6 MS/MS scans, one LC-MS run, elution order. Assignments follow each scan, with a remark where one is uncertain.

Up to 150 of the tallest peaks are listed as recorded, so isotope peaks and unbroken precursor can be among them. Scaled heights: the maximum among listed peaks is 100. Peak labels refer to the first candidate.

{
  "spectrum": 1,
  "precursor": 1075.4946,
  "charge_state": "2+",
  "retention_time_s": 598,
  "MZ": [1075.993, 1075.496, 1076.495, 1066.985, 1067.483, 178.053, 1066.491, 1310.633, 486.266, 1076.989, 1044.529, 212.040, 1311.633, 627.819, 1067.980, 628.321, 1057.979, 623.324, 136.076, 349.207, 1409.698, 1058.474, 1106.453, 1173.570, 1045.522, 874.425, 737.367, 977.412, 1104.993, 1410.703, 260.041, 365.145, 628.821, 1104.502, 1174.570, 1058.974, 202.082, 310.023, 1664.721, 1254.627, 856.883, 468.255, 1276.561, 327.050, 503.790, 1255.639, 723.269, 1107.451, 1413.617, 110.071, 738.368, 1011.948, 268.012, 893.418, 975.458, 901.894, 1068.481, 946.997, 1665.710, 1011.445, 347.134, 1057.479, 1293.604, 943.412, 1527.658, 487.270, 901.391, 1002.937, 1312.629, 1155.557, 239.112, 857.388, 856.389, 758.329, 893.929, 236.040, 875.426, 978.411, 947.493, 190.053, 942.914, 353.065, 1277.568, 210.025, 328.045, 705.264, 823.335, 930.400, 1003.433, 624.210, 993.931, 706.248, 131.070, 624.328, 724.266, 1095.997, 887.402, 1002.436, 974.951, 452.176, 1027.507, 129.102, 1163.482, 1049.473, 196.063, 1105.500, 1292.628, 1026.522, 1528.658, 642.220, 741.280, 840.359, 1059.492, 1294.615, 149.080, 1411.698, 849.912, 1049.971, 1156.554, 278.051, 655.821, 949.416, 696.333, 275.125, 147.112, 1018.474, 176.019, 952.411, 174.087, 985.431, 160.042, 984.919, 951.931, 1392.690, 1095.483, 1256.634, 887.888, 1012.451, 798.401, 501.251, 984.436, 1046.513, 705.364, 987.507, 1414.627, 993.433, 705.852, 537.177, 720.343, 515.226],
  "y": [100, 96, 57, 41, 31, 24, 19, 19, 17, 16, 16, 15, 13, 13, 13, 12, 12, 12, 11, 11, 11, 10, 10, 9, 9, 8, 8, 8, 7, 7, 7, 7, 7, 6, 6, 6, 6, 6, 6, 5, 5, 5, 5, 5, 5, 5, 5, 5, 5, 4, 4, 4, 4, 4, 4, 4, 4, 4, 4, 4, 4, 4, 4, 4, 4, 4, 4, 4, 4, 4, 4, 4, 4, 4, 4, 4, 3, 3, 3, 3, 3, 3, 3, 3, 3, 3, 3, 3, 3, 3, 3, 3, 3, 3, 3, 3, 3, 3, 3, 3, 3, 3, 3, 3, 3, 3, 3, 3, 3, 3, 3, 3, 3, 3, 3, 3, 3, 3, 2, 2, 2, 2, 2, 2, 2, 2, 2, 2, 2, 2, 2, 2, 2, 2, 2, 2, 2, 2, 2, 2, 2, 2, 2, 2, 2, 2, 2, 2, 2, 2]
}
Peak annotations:
imm(H) 110.071
y1-H2O 129.102
imm(Y) 136.076
y1 147.112
a2 174.087
b2 202.082
internal-HT 239.112
internal-HH 275.125
b3-H2O 347.134
y3 349.207
b3 365.145
b4 452.176
y4-H2O 468.255
y4 486.266
y4 iso1 487.270
b5-H2O 537.177
y5 623.324
b6-H2O 624.210
y5 iso1 624.328
b6 642.220
y11^2+ 655.821
y6-NH3 720.343
b7-H2O 723.269
b7-H2O iso1 724.266
y6 737.367
y6 iso1 738.368
b7 741.280
y14^2+ 798.401
b8-NH3 823.335
b8 840.359
y15^2+ 849.912
y7 874.425
y7 iso1 875.426
y16^2+ 893.418
b16^2+ 901.391
b16^2+ iso1 901.894
b17-H2O^2+ 942.914
b17-H2O^2+ iso1 943.412
a9 949.416
y17^2+ 974.951
y17^2+ iso1 975.458
b9 977.412
b9 iso1 978.411
y8 987.507
b18-H2O^2+ 993.433
b18-NH3^2+ 993.931
b18^2+ 1002.436
b18^2+ iso1 1002.937
b18^2+ iso2 1003.433
y18^2+ 1018.474
y9-H2O 1026.522
y9-NH3 1027.507
y9 1044.529
precursor-H2O^2+ 1066.491
precursor-NH3^2+ 1066.985
precursor-NH3^2+ iso1 1067.483
precursor-NH3^2+ iso2 1067.980
precursor-NH3^2+ iso3 1068.481
precursor^2+ 1075.496
precursor^2+ iso1 1075.993
precursor^2+ iso2 1076.495
precursor^2+ iso3 1076.989
b10 1106.453
b10 iso1 1107.451
y10-H2O 1155.557
y10-H2O iso1 1156.554
b11 1163.482
y10 1173.570
y10 iso1 1174.570
b12 1276.561
b12 iso1 1277.568
y11-H2O 1292.628
y11-NH3 1293.604
y11-NH3 iso1 1294.615
y11 1310.633
y11 iso1 1311.633
y11 iso2 1312.629
y12 1409.698
y12 iso1 1410.703
y12 iso2 1411.698
b13 1413.617
b13 iso1 1414.627
b14 1527.658
b14 iso1 1528.658
b15 1664.721
What it could be:
#1 NSYSCSVVHEGLHNHHTTK [99%]
Modified residues: none; Molecular formula: C90H136N30O30S

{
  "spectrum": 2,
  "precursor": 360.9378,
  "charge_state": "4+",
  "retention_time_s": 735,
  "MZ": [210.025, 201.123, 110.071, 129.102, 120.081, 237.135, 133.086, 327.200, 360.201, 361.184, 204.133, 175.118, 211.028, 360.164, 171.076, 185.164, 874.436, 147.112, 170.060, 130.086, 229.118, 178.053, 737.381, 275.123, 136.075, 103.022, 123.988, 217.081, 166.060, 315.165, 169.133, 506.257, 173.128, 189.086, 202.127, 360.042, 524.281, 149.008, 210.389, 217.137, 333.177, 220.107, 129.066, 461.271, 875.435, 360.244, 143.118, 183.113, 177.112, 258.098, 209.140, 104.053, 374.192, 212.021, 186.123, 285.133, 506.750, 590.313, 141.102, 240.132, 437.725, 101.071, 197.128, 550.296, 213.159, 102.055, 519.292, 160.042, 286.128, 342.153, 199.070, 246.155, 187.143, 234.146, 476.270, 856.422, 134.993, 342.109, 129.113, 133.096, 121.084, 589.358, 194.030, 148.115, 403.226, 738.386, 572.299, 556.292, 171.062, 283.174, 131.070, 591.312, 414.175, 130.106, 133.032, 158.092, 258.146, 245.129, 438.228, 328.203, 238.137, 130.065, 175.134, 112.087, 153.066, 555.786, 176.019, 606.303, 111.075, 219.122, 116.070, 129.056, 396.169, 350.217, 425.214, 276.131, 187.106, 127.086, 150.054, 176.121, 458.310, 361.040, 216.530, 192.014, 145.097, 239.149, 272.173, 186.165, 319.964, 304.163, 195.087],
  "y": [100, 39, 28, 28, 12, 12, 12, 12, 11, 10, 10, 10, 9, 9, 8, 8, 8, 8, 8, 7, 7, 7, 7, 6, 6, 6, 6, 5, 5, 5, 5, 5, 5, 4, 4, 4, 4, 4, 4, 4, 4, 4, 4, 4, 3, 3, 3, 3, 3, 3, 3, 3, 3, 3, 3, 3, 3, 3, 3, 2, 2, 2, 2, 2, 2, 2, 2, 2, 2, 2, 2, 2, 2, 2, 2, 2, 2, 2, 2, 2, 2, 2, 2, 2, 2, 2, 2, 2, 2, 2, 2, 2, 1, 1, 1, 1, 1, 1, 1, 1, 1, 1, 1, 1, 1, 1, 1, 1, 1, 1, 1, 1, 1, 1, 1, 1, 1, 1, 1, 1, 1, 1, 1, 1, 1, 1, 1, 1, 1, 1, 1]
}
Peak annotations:
imm(E) 102.055
imm(H) 110.071
imm(H) iso1 111.075
imm(F) 120.081
imm(F) iso1 121.084
y1-H2O 129.102
y1-NH3 130.086
y1 147.112
y1 iso1 148.115
y2-H2O 186.123
y2-NH3 187.106
a2 189.086
b2-H2O 199.070
y2 204.133
b2 217.081
y3-H2O 315.165
y3 333.177
internal-LVH 350.217
internal-VHH 374.192
internal-HFE-H2O 396.169
internal-HFE 414.175
y7^2+ 437.725
y7^2+ iso1 438.228
y4 461.271
y8^2+ 506.257
y9^2+ 555.786
y9^2+ iso1 556.292
y5-H2O 572.299
y5 590.313
y5 iso1 591.312
y6 737.381
y6 iso1 738.386
y7-H2O 856.422
y7 874.436
y7 iso1 875.435
What it could be:
#1 TDLVHHFEKEGK at M+1 [99%]
Modified residues: none; Molecular formula: C64H98N18O20; Source protein: Beta/gamma crystallin domain-containing protein 3 (Crybg3, Q80W49); Residues: 82-93

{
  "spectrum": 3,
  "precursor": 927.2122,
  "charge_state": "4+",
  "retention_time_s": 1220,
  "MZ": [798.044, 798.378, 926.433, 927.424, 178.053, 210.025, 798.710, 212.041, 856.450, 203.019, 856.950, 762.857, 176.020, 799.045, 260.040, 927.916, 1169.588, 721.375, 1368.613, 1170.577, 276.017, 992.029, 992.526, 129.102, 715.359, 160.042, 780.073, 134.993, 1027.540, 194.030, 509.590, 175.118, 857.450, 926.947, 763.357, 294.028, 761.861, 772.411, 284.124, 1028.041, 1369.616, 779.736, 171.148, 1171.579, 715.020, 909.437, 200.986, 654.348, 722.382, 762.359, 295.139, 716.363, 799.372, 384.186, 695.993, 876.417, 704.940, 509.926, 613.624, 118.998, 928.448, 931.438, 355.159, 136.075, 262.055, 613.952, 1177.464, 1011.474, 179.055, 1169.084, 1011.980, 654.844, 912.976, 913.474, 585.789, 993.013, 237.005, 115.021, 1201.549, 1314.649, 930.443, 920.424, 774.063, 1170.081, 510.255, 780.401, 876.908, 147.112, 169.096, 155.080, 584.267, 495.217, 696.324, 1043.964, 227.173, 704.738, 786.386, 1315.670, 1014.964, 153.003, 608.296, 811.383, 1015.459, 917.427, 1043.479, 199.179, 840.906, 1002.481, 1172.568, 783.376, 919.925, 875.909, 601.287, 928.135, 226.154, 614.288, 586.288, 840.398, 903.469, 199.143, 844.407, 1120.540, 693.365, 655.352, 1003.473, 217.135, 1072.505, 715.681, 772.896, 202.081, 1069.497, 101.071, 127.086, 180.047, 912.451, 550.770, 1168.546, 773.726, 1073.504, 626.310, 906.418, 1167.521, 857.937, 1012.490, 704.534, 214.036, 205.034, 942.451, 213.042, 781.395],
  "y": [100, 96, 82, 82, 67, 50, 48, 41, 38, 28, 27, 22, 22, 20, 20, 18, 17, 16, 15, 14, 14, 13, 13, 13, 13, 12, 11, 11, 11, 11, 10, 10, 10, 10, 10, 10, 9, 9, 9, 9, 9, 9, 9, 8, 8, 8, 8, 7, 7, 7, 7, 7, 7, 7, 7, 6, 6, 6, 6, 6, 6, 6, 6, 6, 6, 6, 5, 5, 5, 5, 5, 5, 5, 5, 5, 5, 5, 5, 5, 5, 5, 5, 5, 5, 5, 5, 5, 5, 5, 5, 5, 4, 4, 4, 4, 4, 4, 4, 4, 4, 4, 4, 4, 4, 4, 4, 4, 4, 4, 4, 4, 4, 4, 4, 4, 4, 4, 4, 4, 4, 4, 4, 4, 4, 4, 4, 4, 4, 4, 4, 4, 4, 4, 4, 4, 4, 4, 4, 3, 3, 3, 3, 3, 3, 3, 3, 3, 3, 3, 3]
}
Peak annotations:
imm(Q) 101.071
y1-H2O 129.102
y1 147.112
b2 202.081
y14-NH3^2+ 715.359
b16^2+ 761.861
b16^2+ iso1 762.359
y15^2+ 772.411
y24^3+ 779.736
y24^3+ iso1 780.073
y17^2+ 856.450
y17^2+ iso1 856.950
y17^2+ iso2 857.450
y18^2+ 912.976
y18^2+ iso1 913.474
y20^2+ 992.029
y20^2+ iso1 992.526
y21^2+ 1027.540
y21^2+ iso1 1028.041
b23-H2O^2+ 1072.505
y24^2+ 1169.084
y24^2+ iso1 1169.588
y24^2+ iso2 1170.081
b14 1368.613
b14 iso1 1369.616
What it could be:
#1 NSPSPKPMGTAQGDPGEAGTLPAPEAAGIRDTGSTQLK at M+1 [60%]

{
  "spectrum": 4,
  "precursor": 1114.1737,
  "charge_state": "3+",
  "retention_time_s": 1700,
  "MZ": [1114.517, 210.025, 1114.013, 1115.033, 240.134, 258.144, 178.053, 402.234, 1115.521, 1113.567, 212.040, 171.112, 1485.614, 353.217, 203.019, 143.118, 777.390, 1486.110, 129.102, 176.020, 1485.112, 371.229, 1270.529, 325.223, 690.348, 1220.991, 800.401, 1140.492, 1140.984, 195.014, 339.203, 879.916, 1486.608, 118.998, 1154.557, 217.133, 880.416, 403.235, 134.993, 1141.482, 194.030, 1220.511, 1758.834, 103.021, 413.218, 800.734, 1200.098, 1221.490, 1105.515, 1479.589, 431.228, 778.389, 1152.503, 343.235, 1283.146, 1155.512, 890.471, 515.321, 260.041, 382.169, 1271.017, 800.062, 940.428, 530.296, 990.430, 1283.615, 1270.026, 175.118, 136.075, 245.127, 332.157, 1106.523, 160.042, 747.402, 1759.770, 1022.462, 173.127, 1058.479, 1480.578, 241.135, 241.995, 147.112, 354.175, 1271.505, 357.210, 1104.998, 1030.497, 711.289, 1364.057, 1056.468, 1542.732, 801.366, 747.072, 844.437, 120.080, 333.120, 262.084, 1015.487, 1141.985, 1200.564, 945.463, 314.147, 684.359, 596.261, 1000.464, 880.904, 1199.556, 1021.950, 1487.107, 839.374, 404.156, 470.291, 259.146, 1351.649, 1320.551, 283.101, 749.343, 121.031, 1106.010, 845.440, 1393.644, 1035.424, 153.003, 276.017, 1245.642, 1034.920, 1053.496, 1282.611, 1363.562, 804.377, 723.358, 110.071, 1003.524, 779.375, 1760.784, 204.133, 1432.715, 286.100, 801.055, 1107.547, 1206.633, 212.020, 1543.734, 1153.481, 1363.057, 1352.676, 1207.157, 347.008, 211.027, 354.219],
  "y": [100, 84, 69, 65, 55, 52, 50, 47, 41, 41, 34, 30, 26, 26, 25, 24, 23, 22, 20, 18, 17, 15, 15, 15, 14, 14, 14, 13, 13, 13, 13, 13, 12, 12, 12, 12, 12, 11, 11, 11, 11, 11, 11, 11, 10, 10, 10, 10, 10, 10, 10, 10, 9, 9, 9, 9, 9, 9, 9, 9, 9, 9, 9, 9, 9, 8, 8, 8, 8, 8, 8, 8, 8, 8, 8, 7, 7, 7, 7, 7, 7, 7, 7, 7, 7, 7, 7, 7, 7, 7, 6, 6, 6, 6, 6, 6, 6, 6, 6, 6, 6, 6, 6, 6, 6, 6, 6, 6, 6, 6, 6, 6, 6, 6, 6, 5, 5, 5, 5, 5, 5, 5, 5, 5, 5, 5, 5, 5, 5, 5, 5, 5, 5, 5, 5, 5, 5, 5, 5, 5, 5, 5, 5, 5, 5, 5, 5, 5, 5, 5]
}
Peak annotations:
imm(F) 120.080
y1-H2O 129.102
a2 143.118
y1 147.112
b2 171.112
y2 204.133
b3-H2O 240.134
b3-H2O iso1 241.135
b3 258.144
b3 iso1 259.146
internal-PFS-H2O 314.147
internal-PFS 332.157
a4 343.235
b4-H2O 353.217
b4-H2O iso1 354.219
b4 371.229
y4 402.234
y4 iso1 403.235
internal-PFSV 431.228
y5 515.321
internal-PFSVV 530.296
b7-H2O 684.359
y7 804.377
y17-NH3^2+ 990.430
y20^2+ 1140.492
y20^2+ iso1 1140.984
y20^2+ iso2 1141.482
y20^2+ iso3 1141.985
y10 1152.503
y21^2+ 1220.511
y22^2+ 1270.026
y22^2+ iso1 1270.529
y24^2+ 1363.057
y24^2+ iso1 1363.562
y24^2+ iso2 1364.057
y13 1479.589
y26^2+ 1485.112
y26^2+ iso1 1485.614
y26^2+ iso2 1486.110
y26^2+ iso3 1486.608
What it could be:
#1 AVSLPFSVVC[Carbamidomethyl]PDAKTQC[Carbamidomethyl]PDDSTC[Carbamidomethyl]C[Carbamidomethyl]ELPTGK at M+1 [90%]
Modified residues: carbamidomethylation on C10, carbamidomethylation on C17, carbamidomethylation on C23 and carbamidomethylation on C24; Molecular formula: C139H223N37O50S4; Source protein: Progranulin (Grn, P28798); Residues: 198-227

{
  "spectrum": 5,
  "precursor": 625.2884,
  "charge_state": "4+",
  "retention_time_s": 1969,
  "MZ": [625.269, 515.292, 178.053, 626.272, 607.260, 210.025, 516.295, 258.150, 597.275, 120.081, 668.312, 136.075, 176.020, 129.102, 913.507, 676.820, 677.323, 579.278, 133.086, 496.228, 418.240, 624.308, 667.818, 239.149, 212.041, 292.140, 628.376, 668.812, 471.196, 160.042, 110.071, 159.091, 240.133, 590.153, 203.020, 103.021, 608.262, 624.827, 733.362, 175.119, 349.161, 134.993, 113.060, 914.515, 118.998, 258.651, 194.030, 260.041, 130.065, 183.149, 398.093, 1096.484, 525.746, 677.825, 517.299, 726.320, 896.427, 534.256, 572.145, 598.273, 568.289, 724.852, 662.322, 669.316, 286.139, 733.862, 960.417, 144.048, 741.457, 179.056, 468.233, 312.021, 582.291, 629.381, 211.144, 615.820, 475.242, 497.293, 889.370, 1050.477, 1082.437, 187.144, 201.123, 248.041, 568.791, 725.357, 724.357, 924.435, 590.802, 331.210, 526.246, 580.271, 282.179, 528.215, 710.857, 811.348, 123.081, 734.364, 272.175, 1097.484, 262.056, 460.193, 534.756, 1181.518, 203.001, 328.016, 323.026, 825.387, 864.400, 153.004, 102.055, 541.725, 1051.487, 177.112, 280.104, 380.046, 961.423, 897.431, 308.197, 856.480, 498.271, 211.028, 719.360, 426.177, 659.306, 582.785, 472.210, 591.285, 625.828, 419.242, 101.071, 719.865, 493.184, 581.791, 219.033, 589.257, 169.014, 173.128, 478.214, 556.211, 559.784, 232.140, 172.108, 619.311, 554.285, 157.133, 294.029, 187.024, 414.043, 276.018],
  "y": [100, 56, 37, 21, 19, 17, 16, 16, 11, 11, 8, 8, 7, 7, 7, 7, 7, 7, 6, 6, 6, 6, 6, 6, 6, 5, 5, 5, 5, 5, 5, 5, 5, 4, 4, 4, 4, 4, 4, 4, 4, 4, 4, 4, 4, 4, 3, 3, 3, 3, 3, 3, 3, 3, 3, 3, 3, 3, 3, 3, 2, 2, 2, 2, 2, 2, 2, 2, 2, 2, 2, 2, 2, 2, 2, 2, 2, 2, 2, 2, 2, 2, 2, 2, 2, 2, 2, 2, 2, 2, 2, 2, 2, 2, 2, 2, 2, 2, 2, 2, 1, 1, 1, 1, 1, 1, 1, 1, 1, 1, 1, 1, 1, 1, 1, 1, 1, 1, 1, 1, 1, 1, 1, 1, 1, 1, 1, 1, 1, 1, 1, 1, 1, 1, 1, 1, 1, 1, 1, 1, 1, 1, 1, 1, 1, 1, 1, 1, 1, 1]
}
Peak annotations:
imm(E) 102.055
imm(F) 120.081
imm(Y) 136.075
imm(W) 159.091
a2 173.128
y1 175.119
b2 201.123
y7-NH3^2+ 472.210
b9^2+ 541.725
y4 579.278
y10^2+ 659.306
y5-CH4SO 662.322
y5 726.320
y6-CH4SO 825.387
y6 889.370
y7 960.417
y7 iso1 961.423
b9 1082.437
b10 1181.518
What it could be:
#1 LSC[Carbamidomethyl]KDFDSEVFPIAYM[Oxidation]SW[Dioxidation]VR [40%]

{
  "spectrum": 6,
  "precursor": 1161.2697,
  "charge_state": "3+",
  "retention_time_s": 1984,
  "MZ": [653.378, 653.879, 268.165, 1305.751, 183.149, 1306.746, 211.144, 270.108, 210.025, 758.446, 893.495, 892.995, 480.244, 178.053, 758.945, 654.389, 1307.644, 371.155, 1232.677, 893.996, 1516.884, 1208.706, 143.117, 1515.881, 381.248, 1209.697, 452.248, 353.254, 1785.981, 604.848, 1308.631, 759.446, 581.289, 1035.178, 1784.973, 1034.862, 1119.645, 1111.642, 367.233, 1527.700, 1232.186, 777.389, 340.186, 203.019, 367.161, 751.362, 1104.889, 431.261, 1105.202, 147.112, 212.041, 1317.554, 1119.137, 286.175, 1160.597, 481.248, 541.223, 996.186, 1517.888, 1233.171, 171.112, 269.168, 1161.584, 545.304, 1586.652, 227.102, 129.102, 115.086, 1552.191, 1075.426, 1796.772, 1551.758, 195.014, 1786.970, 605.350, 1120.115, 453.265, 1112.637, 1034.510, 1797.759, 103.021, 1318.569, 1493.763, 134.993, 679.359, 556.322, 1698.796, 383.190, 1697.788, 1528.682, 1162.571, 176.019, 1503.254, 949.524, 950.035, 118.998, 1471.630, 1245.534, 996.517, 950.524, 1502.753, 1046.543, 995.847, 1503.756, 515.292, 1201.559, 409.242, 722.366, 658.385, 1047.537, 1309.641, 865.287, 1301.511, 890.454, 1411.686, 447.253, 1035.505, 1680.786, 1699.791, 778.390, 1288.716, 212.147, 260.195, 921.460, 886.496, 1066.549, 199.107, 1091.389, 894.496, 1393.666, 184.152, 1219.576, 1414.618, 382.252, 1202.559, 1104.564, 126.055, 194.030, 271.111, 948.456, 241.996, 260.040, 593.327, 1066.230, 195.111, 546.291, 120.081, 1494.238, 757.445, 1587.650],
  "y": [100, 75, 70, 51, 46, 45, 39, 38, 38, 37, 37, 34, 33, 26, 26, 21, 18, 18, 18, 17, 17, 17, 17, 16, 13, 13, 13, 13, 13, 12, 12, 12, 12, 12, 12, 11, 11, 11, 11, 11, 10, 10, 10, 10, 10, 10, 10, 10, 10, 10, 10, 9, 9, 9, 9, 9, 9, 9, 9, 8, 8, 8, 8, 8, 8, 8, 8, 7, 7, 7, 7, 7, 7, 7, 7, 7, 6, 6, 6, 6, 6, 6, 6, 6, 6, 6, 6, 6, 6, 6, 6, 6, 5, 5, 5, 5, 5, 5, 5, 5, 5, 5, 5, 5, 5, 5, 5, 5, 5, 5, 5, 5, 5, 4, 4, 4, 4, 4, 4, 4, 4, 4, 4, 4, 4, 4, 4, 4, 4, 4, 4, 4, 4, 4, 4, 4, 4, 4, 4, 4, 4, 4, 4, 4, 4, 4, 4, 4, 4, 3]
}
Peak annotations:
y1-H2O 129.102
a2 143.117
y1 147.112
b2 171.112
internal-IP-CO 183.149
internal-IP-CO iso1 184.152
internal-PP 195.111
internal-PT 199.107
internal-IP 211.144
internal-IP iso1 212.147
internal-PE 227.102
y2 260.195
b3 268.165
b3 iso1 269.168
internal-PGD 270.108
internal-PGD iso1 271.111
internal-PEL 340.186
a4 353.254
internal-PGDP 367.161
internal-PTGD 371.155
b4 381.248
b4 iso1 382.252
internal-LPGD 383.190
internal-PLPT 409.242
y4 431.261
internal-PPKE 452.248
internal-PGDPL 480.244
internal-PGDPL iso1 481.248
y5 545.304
y10^2+ 556.322
internal-PLPTGD 581.289
y11^2+ 604.848
y11^2+ iso1 605.350
y12^2+ 653.378
y12^2+ iso1 653.879
y6 658.385
internal-PEPELL 679.359
y7 757.445
y14^2+ 758.446
y14^2+ iso1 758.945
y14^2+ iso2 759.446
y8 886.496
y17^2+ 892.995
y17^2+ iso1 893.495
y17^2+ iso2 893.996
y17^2+ iso3 894.496
b10-H3PO4 921.460
y18^2+ 949.524
y31^3+ 1104.564
y31^3+ iso1 1104.889
y10 1111.642
y10 iso1 1112.637
y21^2+ 1119.137
y21^2+ iso1 1119.645
y11 1208.706
y23^2+ 1232.186
b12 1245.534
y12-NH3 1288.716
y12 1305.751
y12 iso1 1306.746
b14 1471.630
y28-NH3^2+ 1494.238
y28^2+ 1502.753
y28^2+ iso1 1503.254
y28^2+ iso2 1503.756
y14 1515.881
y14 iso1 1516.884
y14 iso2 1517.888
b16 1697.788
b16 iso1 1698.796
b16 iso2 1699.791
y17 1784.973
y17 iso1 1785.981
y17 iso2 1786.970
What it could be:
#1 GIPLPTGDTS[Phospho]PEPELLPGDPLPPPKEVINGNIK [85%]
#2 GIPLPTGDT[Phospho]SPEPELLPGDPLPPPKEVINGNIK [10%]
The doubt is over which residue is modified.
Modified residues: phosphorylation on S10; Molecular formula: C154H250N37O52P; Source protein: Eukaryotic translation initiation factor 3 subunit G (Eif3g, Q9Z1D1); Residues: 33-65

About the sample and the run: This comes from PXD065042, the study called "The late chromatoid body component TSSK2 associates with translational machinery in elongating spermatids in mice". Source species: Mus musculus. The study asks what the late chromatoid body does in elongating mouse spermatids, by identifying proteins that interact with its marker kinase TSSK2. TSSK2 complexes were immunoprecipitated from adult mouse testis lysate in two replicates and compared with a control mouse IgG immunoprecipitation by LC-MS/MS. Sample details: strain: C57BL/6; material: testis lysate; treatment: anti-TSSK2 immunoprecipitation; extract: co-immunoprecipitation on Protein G beads. Cleavage enzyme: trypsin. The instrument was Q Exactive HF, and the fragmentation method was HCD.